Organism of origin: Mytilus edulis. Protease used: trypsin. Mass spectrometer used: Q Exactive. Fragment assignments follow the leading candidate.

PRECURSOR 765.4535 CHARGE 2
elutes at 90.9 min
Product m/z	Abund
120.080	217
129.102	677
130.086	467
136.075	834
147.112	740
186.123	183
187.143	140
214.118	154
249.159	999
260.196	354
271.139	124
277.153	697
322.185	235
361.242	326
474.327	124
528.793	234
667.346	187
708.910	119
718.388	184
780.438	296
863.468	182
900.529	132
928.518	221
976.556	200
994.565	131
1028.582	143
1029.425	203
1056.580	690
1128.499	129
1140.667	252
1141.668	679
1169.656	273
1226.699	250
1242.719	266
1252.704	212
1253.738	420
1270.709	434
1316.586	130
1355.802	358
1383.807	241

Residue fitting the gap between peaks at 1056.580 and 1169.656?
A difference of 113.076 is observed; it matches leucine or isoleucine (L/I), residue mass 113.084.

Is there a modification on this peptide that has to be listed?
Nope.

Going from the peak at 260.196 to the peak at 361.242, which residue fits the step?
A residue mass of 101.048, that of threonine (T), matches the observed gap of 101.046.

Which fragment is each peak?
mz,ion
147.112,y1 +K
260.196,y2 +L
361.242,y3 +T
474.327,y4 +I
1140.667,y10
708.910,y12++ +YL
277.153,b2 +LY
718.388,b6
928.518,b8 +PI
1056.580,b9 +Q
528.793,b9++
1169.656,b10 +I
1270.709,b11 +T
129.102,y1-H2O
130.086,y1-NH3
1252.704,b11-H2O
249.159,a2
900.529,a8
1028.582,a9
1141.668,a10
1242.719,a11
136.075,imm Y

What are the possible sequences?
{"LYLGDRPIQITLK": "99%"}

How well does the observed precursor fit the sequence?
The error is -3.4 ppm relative to the theoretical m/z of 765.4561.

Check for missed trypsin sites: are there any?
Zero missed sites.

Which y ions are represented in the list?
y1, y2, y3, y4, y10 and y12.

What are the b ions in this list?
b2, b6, b8, b9, b10 and b11.